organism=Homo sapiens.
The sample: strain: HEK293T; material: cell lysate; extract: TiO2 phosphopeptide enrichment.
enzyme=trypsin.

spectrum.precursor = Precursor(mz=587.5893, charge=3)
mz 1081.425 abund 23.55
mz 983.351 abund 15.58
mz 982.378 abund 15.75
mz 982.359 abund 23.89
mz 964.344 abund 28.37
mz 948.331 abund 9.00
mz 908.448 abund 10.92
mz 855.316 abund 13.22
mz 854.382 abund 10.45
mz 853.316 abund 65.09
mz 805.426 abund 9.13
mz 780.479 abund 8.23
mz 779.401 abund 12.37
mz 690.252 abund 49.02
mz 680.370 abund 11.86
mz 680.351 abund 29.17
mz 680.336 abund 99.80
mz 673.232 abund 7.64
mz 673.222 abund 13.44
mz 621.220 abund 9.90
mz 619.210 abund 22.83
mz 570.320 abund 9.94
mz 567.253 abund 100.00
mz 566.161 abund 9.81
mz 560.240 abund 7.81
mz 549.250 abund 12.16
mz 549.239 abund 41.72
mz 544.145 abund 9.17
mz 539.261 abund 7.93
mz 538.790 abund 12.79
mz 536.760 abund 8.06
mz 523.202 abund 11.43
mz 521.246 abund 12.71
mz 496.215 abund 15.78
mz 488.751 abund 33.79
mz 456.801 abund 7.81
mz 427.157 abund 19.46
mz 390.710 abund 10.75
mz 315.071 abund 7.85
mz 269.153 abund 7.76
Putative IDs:
* HAEASAIVEYAY[Phospho]NDK	0.99
PTMs: phosphorylation on Y12; Precursor error: +0.4 ppm; Intensity explained: 65%; Cleavages seen: 7 of 14; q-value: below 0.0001; Observed mass: 1759.746 Da
Peaks accounted for:
mz 1081.425 abund 23.55 = y8
mz 983.351 abund 15.58 = none
mz 982.378 abund 15.75 = none
mz 982.359 abund 23.89 = y7
mz 964.344 abund 28.37 = y7-H2O
mz 948.331 abund 9.00 = none
mz 908.448 abund 10.92 = b9
mz 855.316 abund 13.22 = none
mz 854.382 abund 10.45 = none
mz 853.316 abund 65.09 = y6
mz 805.426 abund 9.13 = none
mz 780.479 abund 8.23 = none
mz 779.401 abund 12.37 = b8
mz 690.252 abund 49.02 = y5
mz 680.370 abund 11.86 = none
mz 680.351 abund 29.17 = none
mz 680.336 abund 99.80 = b7
mz 673.232 abund 7.64 = none
mz 673.222 abund 13.44 = y5-NH3
mz 621.220 abund 9.90 = none
mz 619.210 abund 22.83 = y4
mz 570.320 abund 9.94 = none
mz 567.253 abund 100.00 = b6
mz 566.161 abund 9.81 = none
mz 560.240 abund 7.81 = none
mz 549.250 abund 12.16 = none
mz 549.239 abund 41.72 = b6-H2O
mz 544.145 abund 9.17 = internal-AY[Phospho]ND
mz 539.261 abund 7.93 = a6
mz 538.790 abund 12.79 = none
mz 536.760 abund 8.06 = none
mz 523.202 abund 11.43 = none
mz 521.246 abund 12.71 = none
mz 496.215 abund 15.78 = b5
mz 488.751 abund 33.79 = none
mz 456.801 abund 7.81 = none
mz 427.157 abund 19.46 = y6 2+
mz 390.710 abund 10.75 = none
mz 315.071 abund 7.85 = none
mz 269.153 abund 7.76 = none